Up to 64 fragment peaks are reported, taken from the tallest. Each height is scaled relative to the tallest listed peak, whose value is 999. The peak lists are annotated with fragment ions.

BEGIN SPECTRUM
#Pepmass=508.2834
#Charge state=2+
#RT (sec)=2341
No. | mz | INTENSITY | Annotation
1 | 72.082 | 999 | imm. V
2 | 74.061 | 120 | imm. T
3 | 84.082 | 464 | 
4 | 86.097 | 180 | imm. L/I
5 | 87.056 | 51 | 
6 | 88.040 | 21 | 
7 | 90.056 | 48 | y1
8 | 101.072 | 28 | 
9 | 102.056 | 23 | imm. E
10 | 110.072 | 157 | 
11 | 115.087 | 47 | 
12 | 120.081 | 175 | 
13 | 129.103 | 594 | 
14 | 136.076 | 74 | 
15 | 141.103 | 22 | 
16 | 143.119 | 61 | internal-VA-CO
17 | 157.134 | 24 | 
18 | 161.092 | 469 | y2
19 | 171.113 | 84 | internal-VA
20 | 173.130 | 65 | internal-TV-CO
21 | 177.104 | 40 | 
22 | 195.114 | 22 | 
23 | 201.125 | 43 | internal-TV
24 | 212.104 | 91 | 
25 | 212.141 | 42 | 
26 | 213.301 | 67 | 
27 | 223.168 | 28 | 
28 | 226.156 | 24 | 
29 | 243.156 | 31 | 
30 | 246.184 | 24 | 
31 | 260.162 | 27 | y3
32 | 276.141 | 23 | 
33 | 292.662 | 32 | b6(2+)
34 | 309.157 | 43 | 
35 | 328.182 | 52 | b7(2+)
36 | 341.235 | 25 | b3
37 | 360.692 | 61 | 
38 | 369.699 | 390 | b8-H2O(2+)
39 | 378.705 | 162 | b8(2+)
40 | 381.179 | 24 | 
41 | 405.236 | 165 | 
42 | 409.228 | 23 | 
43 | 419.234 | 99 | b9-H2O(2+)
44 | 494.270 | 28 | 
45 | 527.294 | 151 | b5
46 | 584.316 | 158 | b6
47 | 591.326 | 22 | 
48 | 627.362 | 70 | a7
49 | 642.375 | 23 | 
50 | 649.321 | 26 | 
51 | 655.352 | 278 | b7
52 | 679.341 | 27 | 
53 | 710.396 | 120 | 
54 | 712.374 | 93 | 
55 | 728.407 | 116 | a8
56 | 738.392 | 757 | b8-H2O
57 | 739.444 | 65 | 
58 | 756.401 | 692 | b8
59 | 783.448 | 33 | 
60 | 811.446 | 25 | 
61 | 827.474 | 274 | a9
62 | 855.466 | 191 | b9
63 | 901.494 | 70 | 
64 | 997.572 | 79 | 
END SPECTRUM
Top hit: RLAGEGATVAA - 99%
PTMs: none; Error: +6.3 ppm; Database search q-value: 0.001; Organism: Homo sapiens; Precursor neutral mass: 1014.552 Da

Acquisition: Biological source: Homo sapiens. Sample details: extract: MHC class I immunoprecipitated peptides. Keep in mind that nobody digested this sample with a protease before measuring it. What were the spectra measured on? orbitrap.